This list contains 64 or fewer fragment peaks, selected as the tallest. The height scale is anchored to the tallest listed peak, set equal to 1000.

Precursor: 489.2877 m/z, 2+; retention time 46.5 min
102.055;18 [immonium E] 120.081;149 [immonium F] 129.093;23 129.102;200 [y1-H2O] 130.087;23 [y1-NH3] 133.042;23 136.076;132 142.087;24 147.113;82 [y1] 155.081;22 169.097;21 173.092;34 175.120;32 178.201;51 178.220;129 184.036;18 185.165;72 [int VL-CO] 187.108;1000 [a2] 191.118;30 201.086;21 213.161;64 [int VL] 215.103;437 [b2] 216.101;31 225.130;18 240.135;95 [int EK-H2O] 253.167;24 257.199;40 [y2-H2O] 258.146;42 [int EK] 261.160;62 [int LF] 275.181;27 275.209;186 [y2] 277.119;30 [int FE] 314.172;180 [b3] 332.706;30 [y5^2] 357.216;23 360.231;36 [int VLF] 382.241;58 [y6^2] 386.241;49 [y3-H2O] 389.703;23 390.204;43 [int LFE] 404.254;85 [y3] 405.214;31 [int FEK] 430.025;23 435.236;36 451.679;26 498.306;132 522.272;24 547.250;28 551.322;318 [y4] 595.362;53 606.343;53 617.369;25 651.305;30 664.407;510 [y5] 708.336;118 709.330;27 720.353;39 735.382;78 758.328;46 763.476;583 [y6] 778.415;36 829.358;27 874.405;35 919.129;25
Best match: DVVLFEKK (0.99)
Chemical formula: C46H76N10O13
Calculated mass: 976.5593 Da
Mass error: +1.5 ppm
Cleavages seen: 6 of 7
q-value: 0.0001
Taxon: Macaca mulatta
Precursor neutral mass: 976.561 Da

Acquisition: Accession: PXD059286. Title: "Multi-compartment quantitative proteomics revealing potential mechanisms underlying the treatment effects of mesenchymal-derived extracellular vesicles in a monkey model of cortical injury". Source organism: Macaca mulatta. Conditions of this sample: material: depleted plasma; health: cortical injury of primary motor cortex; time: 14 days after injury (before second infusion). The digest was prepared with trypsin. Instrument: Orbitrap Fusion Lumos, HCD.